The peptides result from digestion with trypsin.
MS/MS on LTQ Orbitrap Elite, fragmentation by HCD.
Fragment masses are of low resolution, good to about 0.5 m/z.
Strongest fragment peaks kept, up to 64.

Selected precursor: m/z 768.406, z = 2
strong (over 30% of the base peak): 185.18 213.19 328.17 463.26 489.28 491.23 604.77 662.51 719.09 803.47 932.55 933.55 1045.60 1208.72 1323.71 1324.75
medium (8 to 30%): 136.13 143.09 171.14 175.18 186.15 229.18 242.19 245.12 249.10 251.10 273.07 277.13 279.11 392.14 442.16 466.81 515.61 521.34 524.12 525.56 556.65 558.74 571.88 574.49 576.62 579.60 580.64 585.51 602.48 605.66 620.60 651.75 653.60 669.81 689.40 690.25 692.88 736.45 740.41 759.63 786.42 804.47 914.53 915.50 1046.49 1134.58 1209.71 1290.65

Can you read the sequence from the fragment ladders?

The precursor at m/z 768.406 with charge 2+ has a neutral mass of 1534.797 Da.

For the y series, read from the C-terminus and start from water plus a proton (19.018):
y1 175.18: +156.16 = R
y 489.28: +314.10 = a gap, perhaps K/Q + W
y 602.48: +113.20 = L/I
y 689.40: +86.92 = S
y 803.47: +114.07 = N
y 932.55: +129.08 = E
y 1045.60: +113.05 = L/I
y 1208.72: +163.12 = Y
y 1323.71: +114.99 = D
Final y -> MH+: 212.09 = a gap, perhaps D + P, or L/I + V

b series, read from the N-terminus, starting from a proton (1.007):
b2 213.19: +212.18 = a gap, perhaps D + P, or L/I + V
b3 328.17: +114.98 = D
b4 491.23: +163.06 = Y

Partial sequence: [gap 212.18]DYLENSL[gap 314.10]R. Read L as L or I.

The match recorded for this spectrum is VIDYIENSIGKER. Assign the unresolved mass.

VI accounts for the 212.18 gap (calc. 212.152).
GKE accounts for the 314.10 gap (calc. 314.159).
Total: 1534.799 Da calculated, 1534.797 Da from the precursor.

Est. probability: 99%
Fragment assignments:
y8 932.55
a2 185.18
y11 1323.71
b3 328.17
y11 2+ 662.51
y7 803.47
y9 1045.60
y10 1208.72
y11 iso1 1324.75
y4 489.28
y10 2+ 604.77
b2 213.19
b4 491.23
y12 2+ 719.09
y8 iso1 933.55
a4 463.26
y6 689.40
y5 602.48
y9 iso1 1046.49
y7 iso1 804.47
imm. Y 136.13
y1 175.18
precursor-H2O 2+ 759.63
y10 iso1 1209.71
y8 2+ 466.81
y8-NH3 915.50
y8-H2O 914.53
y7-NH3 786.42